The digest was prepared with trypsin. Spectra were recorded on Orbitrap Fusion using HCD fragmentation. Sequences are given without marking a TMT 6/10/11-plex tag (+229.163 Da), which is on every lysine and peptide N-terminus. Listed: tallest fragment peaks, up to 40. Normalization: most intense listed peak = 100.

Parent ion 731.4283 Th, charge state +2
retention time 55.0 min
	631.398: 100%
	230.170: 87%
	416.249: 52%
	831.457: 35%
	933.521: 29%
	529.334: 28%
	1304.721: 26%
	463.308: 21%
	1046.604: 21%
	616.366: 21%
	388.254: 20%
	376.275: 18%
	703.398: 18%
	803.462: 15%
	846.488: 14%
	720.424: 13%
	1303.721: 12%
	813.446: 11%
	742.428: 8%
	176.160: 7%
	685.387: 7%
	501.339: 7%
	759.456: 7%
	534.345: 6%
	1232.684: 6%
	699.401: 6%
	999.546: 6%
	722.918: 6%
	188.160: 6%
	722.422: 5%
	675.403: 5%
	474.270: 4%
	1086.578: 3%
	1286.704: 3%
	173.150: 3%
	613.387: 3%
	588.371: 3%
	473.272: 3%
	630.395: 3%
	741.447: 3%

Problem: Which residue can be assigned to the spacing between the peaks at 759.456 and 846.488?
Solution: The gap equals 87.032 and corresponds to serine (S), which has a residue mass of 87.032.

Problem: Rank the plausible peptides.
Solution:
1. WLSSQPASK - confident, 99%

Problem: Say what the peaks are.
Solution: 376.28 -> y1 | 463.31 -> y2 | 534.35 -> y3 | 631.40 -> y4 | 759.46 -> y5 | 846.49 -> y6 | 933.52 -> y7 | 1046.60 -> y8 | 416.25 -> b1 | 529.33 -> b2 | 616.37 -> b3 | 703.40 -> b4 | 831.46 -> b5 | 999.55 -> b7 | 1086.58 -> b8 | 613.39 -> y4-H2O | 741.45 -> y5-H2O | 742.43 -> y5-NH3 | 685.39 -> b4-H2O | 813.45 -> b5-H2O | 388.25 -> a1 | 501.34 -> a2 | 588.37 -> a3 | 675.40 -> a4 | 803.46 -> a5 | 722.42 -> precursor-H2O^2 | 722.92 -> precursor-NH3^2 | 230.17 -> intact tag

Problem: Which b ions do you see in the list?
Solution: b1, b2, b3, b4, b5, b7 and b8.

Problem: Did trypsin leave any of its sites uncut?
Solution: No.

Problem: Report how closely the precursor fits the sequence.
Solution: Taking 731.4269 as the calculated m/z, the error equals +1.9 ppm.